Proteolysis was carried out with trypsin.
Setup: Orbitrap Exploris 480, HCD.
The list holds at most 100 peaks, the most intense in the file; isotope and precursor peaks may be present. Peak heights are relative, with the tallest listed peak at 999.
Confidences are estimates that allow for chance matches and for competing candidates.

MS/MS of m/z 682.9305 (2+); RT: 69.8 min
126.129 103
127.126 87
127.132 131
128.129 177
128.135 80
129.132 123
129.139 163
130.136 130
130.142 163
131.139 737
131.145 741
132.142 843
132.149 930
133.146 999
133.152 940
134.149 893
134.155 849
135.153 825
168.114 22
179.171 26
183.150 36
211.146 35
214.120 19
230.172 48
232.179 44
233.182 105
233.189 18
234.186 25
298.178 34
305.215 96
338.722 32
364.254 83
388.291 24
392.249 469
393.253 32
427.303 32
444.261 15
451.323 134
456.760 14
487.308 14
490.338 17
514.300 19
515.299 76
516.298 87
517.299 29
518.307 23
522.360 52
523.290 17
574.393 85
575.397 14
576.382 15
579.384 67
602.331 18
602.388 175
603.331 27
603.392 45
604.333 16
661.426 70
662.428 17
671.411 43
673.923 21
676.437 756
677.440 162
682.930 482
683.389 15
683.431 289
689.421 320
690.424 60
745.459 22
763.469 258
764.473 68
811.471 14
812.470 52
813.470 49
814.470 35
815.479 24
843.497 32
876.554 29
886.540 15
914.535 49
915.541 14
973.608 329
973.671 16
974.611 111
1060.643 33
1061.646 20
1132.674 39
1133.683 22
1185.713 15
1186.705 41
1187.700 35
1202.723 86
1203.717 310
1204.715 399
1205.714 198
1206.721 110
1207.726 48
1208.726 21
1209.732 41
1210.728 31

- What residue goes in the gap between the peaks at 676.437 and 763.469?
  Measured gap 87.032 versus residue mass 87.032: a match to serine (S).

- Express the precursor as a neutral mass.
  With 1.00728 as the proton mass, (m/z − 1.00728) × 2 = 1363.846 Da.

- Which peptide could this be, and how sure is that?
  [TMTpro]-SPLSPGAK[TMTpro]
Match probability: 99%
Runners-up: none

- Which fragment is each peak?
  126.129 (tag reporter); 127.126 (tag reporter); 127.132 (tag reporter); 128.129 (tag reporter); 128.135 (tag reporter); 129.132 (tag reporter); 129.139 (tag reporter); 130.136 (tag reporter); 130.142 (tag reporter); 131.139 (tag reporter); 131.145 (tag reporter); 132.142 (tag reporter); 132.149 (tag reporter); 133.146 (tag reporter); 133.152 (tag reporter); 134.149 (tag reporter); 134.155 (tag reporter); 135.153 (tag reporter); 183.150 (int PL-CO); 211.146 (int PL); 298.178 (int PLS); 305.215 (tag ion); 338.722 (y4²⁺); 364.254 (a1); 392.249 (b1); 393.253 (b1 isotope); 451.323 (y1); 487.308 (y7²⁺); 522.360 (y2); 523.290 (int PLSPGA); 574.393 (a3); 575.397 (a3 isotope); 579.384 (y3); 602.388 (b3); 603.392 (b3 isotope); 661.426 (a4); 662.428 (a4 isotope); 671.411 (b4-H2O); 673.923 (p-H2O²⁺); 676.437 (y4); 677.440 (y4 isotope); 682.930 (p²⁺); 683.431 (p²⁺ isotope); 689.421 (b4); 690.424 (b4 isotope); 745.459 (y5-H2O); 763.469 (y5); 764.473 (y5 isotope); 843.497 (b6); 876.554 (y6); 886.540 (a7); 914.535 (b7); 915.541 (b7 isotope); 973.608 (y7); 974.611 (y7 isotope)

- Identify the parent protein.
  Erythrocyte membrane protein band 4.1 like 4b (Epb41l4b, A2ALK6), residues 732 to 739.